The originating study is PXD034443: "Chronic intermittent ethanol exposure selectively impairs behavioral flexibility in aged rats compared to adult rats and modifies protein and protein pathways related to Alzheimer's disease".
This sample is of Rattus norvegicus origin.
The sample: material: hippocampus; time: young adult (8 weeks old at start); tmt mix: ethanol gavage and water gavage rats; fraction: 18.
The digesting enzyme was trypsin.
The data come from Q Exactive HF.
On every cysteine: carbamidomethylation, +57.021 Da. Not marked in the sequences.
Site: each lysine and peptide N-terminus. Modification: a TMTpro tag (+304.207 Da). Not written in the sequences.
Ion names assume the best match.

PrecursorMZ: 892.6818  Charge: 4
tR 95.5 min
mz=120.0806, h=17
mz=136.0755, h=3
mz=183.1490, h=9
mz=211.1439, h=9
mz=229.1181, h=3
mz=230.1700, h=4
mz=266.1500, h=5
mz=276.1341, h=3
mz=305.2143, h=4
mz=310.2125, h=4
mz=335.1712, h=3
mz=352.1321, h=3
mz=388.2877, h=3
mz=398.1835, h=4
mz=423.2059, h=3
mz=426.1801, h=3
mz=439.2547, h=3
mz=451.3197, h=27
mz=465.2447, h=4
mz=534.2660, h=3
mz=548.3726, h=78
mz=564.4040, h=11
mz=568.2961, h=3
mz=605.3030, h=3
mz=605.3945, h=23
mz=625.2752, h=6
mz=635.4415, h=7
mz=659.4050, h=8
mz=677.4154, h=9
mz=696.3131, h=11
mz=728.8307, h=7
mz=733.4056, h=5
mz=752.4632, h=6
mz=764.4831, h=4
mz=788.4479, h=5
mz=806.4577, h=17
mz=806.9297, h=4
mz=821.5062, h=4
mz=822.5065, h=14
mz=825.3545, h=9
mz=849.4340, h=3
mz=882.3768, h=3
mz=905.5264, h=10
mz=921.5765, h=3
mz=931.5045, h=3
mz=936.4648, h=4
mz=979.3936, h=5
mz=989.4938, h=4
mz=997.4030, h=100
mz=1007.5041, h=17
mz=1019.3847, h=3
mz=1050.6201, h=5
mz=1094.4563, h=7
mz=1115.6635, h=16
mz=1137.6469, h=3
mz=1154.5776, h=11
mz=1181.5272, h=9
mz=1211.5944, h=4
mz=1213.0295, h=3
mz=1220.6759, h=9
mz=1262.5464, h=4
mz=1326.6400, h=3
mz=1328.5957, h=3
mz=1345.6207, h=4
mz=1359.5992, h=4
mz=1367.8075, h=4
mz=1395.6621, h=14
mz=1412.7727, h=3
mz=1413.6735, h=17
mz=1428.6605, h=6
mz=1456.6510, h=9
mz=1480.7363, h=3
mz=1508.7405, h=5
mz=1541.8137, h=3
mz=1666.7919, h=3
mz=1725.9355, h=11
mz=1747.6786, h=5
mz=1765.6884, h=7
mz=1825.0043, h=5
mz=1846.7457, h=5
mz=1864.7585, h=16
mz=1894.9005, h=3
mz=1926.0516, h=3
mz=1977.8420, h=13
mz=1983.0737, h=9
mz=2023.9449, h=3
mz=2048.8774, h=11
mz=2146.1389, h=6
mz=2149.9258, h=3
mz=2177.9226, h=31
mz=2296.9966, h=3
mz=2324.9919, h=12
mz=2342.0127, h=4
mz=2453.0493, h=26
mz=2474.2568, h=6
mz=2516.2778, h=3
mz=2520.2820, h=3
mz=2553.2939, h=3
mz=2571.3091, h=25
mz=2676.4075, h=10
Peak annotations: y1 at 451.3197; y2 at 548.3726; y3 at 677.4154; y4 at 806.4577; y5 at 905.5264; y7 at 1115.6635; y10 at 1541.8137; y11²⁺ at 806.9297; y12 at 1725.9355; y13 at 1825.0043; y14 at 1926.0516; y15 at 1983.0737; y16 at 2146.1389; y19 at 2474.2568; y20 at 2571.3091; b1 at 465.2447; b2 at 625.2752; b3 at 696.3131; b4 at 825.3545; b5 at 882.3768; b6 at 997.4030; b7 at 1094.4563; b9 at 1262.5464; b17 at 2177.9226; b18 at 2324.9919; b19 at 2453.0493; y3-H2O at 659.4050; y4-H2O at 788.4479; y20-H2O at 2553.2939; b6-H2O at 979.3936; a17 at 2149.9258; a18 at 2296.9966; PL-CO internal at 183.1490; PL internal at 211.1439; VE internal at 229.1181; PPA internal at 266.1500; FQ internal at 276.1341; PLV internal at 310.2125; PPAC internal at 426.1801; PLVE internal at 439.2547; PLVEE internal at 568.2961; imm(F) at 120.0806; imm(Y) at 136.0755; whole tag at 305.2143
First choice: CCAEGDPPACYGTVLAEFQPLVEEPK with a sodium ion in place of a proton (+21.982 Da) (unlocalised)
P(correct): 90%
Other contenders: none in contention
From protein: Albumin (Alb, P02770)
Species: Rattus norvegicus
Precursor neutral mass: 3566.698 Da